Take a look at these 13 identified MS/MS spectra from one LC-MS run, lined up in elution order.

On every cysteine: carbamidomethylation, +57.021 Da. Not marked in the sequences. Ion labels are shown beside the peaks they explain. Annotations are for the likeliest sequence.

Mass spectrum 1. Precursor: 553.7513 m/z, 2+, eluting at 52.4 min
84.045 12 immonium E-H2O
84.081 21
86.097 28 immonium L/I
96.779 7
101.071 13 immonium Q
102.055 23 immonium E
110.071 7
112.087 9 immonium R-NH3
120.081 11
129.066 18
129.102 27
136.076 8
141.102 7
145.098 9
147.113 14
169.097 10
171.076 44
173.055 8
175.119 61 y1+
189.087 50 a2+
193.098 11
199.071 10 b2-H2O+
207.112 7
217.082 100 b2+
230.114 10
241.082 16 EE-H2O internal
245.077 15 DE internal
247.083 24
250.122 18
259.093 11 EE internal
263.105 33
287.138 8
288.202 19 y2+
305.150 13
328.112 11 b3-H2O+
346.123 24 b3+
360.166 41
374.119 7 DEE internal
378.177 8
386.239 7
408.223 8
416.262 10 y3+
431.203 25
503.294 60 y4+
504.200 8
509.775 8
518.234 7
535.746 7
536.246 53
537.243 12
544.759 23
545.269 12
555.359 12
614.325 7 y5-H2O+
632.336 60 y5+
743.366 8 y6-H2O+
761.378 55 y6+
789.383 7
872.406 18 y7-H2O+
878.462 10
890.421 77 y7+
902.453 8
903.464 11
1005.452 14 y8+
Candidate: TDEEESQLR, confident, 99%
Mods: none
Chemical formula: C43H71N13O21
Calculated mass: 1105.4887 Da
Error: -0.6 ppm
Intensity explained: 55%
Order not fixed by the main ion series: none

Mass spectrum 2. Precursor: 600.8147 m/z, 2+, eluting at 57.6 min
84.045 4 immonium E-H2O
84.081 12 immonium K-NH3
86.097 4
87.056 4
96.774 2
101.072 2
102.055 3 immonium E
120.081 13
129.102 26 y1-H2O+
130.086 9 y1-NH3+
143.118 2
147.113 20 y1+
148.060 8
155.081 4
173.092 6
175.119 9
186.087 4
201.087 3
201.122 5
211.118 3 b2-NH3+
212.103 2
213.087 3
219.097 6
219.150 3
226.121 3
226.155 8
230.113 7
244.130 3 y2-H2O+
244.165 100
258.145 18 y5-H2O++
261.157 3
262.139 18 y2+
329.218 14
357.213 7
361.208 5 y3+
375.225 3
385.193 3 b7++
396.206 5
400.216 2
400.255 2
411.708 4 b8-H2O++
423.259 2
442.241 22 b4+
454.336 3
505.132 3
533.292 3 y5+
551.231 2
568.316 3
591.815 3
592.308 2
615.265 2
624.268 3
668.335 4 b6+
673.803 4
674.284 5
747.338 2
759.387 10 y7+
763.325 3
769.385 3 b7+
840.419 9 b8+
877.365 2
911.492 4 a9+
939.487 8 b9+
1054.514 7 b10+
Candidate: ARVDPETAVDK, confident, 99%
Mods: none
Chemical formula: C50H85N15O19
Calculated mass: 1199.6146 Da
Error: +0.2 ppm
Intensity explained: 42%
Order not fixed by the main ion series: A1-D4, P5-E6

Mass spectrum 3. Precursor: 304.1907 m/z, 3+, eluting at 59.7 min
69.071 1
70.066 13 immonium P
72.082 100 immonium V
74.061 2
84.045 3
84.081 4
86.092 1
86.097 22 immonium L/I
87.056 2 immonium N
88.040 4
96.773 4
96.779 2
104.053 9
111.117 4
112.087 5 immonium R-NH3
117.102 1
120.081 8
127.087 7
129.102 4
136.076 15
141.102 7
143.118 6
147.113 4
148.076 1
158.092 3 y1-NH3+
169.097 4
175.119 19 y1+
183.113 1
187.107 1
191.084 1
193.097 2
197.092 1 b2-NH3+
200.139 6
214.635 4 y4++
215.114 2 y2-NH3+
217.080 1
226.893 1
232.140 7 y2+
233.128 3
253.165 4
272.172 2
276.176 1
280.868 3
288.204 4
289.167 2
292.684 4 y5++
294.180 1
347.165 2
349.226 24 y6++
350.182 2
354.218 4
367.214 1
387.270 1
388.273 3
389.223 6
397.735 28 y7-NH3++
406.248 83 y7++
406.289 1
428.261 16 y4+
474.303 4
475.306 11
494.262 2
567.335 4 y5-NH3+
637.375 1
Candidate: VNLRPVGR, confident, 99%
Mods: none
Chemical formula: C39H71N15O10
Calculated mass: 909.5508 Da
Error: -0.6 ppm
Intensity explained: 67%
Order not fixed by the main ion series: P5-V6

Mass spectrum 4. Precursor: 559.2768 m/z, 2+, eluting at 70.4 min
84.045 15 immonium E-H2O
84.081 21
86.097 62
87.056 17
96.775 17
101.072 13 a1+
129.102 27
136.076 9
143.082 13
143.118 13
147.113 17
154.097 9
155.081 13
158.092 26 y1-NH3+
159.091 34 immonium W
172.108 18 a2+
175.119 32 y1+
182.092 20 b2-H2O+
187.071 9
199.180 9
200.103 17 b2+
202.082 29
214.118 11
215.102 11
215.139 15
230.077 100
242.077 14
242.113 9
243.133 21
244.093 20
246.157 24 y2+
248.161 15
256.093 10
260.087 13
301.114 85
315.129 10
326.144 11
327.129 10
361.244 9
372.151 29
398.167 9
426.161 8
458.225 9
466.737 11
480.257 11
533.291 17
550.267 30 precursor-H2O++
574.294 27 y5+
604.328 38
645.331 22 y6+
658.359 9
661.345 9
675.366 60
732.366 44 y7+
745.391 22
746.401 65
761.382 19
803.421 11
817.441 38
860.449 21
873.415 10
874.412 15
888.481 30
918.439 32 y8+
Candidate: QAWSAAQEAR, fairly confident, 90%
Mods: none
Chemical formula: C47H72N16O16
Calculated mass: 1116.5312 Da
Error: +7.0 ppm
Intensity explained: 25%
Order not fixed by the main ion series: Q1-A2, A6-E8

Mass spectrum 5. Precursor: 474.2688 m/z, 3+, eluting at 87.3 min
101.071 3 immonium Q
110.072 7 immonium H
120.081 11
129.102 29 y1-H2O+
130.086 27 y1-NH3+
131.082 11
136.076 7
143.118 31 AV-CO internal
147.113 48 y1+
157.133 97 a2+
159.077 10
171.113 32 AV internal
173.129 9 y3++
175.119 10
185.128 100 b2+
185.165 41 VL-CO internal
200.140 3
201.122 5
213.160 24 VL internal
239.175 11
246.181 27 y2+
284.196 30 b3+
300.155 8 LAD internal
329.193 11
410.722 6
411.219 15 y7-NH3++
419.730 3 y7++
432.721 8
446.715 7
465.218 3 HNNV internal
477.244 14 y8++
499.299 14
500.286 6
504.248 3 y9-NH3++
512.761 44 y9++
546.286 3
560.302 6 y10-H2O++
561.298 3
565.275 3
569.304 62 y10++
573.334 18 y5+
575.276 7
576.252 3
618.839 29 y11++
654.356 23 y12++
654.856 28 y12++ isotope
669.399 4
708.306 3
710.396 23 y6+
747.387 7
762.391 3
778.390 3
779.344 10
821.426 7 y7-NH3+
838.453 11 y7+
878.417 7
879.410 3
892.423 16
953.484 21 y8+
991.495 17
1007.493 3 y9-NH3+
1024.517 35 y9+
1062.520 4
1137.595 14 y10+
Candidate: IAVLADQHNNVVK, confident, 99%
Mods: none
Chemical formula: C62H105N19O19
Calculated mass: 1419.7834 Da
Error: +0.8 ppm
Intensity explained: 80%
Order not fixed by the main ion series: none

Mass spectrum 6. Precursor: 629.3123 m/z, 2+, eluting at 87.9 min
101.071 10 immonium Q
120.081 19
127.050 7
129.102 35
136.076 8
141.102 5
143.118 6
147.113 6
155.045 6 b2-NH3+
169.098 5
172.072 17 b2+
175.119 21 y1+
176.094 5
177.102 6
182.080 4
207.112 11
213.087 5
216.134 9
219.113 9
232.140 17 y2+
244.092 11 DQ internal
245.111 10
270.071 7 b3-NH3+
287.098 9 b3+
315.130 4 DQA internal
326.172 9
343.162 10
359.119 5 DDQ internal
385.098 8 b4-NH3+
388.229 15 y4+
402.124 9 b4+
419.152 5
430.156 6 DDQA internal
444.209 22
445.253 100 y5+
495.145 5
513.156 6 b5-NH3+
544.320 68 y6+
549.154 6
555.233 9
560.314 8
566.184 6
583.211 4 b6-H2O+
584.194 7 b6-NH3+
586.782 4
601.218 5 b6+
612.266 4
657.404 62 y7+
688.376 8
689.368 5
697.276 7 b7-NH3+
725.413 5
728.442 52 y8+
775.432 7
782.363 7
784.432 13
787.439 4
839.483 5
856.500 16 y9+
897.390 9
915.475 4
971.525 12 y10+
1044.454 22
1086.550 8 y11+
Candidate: GNDDQALVGGVGR, confident, 99%
Mods: none
Chemical formula: C50H84N18O20
Calculated mass: 1256.6109 Da
Error: -0.7 ppm
Intensity explained: 60%
Order not fixed by the main ion series: G1-N2, G10-V11

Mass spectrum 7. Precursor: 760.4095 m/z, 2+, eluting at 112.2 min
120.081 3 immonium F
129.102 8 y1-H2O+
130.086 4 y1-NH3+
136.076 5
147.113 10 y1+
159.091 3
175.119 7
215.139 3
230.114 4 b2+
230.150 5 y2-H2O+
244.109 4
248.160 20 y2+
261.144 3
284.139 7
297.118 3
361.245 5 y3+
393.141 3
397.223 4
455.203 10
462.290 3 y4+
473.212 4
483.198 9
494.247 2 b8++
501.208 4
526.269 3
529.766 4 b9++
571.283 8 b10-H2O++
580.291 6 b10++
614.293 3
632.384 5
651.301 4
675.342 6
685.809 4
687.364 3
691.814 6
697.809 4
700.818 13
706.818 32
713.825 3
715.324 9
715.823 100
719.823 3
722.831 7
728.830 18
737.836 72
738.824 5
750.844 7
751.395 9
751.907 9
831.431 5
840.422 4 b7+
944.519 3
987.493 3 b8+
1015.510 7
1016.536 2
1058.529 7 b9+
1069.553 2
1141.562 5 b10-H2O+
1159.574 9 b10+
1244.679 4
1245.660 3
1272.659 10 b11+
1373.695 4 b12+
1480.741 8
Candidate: TQVRPEEFATLTK, confident, 99%
Mods: none
Chemical formula: C67H110N18O22
Calculated mass: 1518.8042 Da
Error: +0.2 ppm
Intensity explained: 23%
Order not fixed by the main ion series: T1-Q2, V3-E7

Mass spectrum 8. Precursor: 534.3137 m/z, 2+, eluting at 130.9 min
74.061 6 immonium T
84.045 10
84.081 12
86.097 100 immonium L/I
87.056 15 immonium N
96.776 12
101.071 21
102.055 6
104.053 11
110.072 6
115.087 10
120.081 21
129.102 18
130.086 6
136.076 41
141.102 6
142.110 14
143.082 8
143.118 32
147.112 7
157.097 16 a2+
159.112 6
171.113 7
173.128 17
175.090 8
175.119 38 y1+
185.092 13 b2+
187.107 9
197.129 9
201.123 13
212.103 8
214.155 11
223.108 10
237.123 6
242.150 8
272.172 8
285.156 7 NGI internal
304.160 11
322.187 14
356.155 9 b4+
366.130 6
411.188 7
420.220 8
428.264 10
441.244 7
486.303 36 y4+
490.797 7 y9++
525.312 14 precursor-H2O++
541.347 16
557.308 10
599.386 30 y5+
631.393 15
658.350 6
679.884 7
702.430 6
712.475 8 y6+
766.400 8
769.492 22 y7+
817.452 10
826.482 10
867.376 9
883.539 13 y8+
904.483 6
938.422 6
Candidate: SPNGIIPTLR, confident, 99%
Mods: none
Chemical formula: C47H82N14O14
Calculated mass: 1066.6135 Da
Error: -0.6 ppm
Intensity explained: 39%
Order not fixed by the main ion series: P7-L9

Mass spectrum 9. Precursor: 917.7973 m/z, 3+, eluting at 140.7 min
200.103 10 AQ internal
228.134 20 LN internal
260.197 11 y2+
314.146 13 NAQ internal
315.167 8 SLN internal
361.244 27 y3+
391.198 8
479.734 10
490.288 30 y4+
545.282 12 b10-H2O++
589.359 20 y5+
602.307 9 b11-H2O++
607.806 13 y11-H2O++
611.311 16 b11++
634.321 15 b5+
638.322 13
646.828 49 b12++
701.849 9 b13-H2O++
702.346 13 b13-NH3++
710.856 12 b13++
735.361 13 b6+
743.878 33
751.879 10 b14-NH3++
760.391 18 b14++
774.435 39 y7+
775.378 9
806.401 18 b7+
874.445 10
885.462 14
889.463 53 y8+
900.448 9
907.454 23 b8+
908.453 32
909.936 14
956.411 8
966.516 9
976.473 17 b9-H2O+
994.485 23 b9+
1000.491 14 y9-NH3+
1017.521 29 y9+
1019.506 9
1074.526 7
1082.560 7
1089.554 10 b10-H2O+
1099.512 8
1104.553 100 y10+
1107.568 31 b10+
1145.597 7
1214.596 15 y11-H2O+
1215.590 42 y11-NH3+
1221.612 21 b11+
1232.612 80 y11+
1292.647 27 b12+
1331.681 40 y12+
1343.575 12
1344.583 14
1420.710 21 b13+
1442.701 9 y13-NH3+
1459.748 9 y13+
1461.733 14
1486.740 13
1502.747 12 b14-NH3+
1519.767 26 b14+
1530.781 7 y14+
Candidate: KTFQETATSLNAQVQSQDGQVETLK, confident, 99%
Mods: none
Chemical formula: C116H191N33O44
Calculated mass: 2750.3723 Da
Error: -0.8 ppm
Intensity explained: 79%
Order not fixed by the main ion series: K1-E5, G19-Q20, L24-K25

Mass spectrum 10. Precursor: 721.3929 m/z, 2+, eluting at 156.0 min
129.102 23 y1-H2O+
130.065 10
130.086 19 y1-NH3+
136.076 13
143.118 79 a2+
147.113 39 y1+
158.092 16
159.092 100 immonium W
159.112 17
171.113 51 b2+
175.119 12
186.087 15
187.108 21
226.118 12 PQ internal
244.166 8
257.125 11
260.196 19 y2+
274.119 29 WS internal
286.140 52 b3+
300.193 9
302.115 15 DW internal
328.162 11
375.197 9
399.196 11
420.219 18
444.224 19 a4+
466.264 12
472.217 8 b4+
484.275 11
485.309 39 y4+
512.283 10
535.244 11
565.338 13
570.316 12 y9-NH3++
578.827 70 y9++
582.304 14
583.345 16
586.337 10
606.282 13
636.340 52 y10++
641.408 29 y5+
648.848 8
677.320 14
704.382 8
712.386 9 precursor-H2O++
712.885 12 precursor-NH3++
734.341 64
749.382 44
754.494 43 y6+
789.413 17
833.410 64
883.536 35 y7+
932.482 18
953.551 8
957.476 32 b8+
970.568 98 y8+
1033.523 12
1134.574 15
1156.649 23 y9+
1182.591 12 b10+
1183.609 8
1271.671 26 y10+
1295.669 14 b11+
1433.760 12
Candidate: GLDWSELRPQLK, confident, 99%
Mods: none
Chemical formula: C65H104N18O19
Calculated mass: 1440.7725 Da
Error: -0.9 ppm
Intensity explained: 63%
Order not fixed by the main ion series: G1-L2, P9-Q10

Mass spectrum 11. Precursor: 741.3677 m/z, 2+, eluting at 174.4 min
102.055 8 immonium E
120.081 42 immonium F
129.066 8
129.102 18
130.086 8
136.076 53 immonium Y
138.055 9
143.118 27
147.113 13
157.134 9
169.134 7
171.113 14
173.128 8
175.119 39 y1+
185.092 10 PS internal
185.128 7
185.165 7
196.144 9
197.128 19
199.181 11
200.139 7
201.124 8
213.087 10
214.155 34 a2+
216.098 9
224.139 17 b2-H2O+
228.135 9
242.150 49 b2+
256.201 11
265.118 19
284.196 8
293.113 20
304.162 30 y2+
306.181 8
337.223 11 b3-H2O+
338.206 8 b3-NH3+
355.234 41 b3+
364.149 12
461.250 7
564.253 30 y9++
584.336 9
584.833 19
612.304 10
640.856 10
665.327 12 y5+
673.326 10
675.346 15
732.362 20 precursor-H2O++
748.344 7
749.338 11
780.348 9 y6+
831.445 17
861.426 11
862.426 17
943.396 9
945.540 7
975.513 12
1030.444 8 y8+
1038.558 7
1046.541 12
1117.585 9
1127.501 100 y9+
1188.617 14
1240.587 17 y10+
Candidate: QLLPSYDVFDER, confident, 99%
Mods: none
Chemical formula: C67H100N16O22
Calculated mass: 1480.7198 Da
Error: +0.7 ppm
Intensity explained: 52%
Order not fixed by the main ion series: Q1-L2, S5-Y6, V8-D10

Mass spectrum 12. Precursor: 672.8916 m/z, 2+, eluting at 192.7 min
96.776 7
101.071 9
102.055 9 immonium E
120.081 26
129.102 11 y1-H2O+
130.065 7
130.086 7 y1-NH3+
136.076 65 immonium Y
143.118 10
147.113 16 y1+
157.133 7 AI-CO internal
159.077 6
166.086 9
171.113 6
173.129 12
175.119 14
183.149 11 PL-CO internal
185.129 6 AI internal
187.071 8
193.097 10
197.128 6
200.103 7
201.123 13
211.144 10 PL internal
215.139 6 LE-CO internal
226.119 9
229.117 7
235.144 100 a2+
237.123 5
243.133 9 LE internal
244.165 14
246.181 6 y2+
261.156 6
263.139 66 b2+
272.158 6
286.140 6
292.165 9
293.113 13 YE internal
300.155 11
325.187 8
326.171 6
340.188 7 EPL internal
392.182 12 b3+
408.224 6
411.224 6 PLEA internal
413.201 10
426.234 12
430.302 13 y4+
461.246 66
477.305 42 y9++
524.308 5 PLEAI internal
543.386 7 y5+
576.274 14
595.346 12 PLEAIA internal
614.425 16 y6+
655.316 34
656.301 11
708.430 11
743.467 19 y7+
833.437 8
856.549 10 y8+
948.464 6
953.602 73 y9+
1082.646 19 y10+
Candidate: VYEPLEAIALVK, confident, 99%
Mods: none
Chemical formula: C64H105N13O18
Calculated mass: 1343.7701 Da
Error: -1.0 ppm
Intensity explained: 59%
Order not fixed by the main ion series: V1-Y2, A9-L10

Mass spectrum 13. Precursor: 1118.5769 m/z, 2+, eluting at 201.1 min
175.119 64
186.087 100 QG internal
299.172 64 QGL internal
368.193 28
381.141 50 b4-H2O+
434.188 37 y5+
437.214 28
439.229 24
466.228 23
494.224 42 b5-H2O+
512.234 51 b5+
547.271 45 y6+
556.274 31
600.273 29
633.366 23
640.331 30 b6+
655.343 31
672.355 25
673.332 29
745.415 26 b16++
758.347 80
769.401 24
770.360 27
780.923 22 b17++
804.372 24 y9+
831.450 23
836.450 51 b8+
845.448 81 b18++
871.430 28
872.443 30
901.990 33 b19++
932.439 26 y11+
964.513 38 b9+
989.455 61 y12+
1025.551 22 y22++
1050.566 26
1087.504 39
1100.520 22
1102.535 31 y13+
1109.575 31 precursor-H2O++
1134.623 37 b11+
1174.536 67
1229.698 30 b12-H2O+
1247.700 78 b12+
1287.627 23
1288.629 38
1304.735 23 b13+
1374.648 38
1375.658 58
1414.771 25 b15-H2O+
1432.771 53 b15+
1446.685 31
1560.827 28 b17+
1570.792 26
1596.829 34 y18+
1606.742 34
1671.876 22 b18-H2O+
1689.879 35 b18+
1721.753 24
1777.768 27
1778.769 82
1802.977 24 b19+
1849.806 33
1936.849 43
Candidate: EGPDLKPVQGLLGGAGAELVDGGS, confident, 99%
Mods: none
Chemical formula: C96H158N26O35
Calculated mass: 2235.1383 Da
Error: +0.4 ppm
Intensity explained: 52%
Order not fixed by the main ion series: E1-G2, P3-L5, P7-V8, G10-L11, G14-A15, V20-S24

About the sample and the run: Conditions of this sample: organism: Synechococcus; treatment: cyanophage infection. Protease for the digest: trypsin. Run on Q Exactive, fragmented with HCD.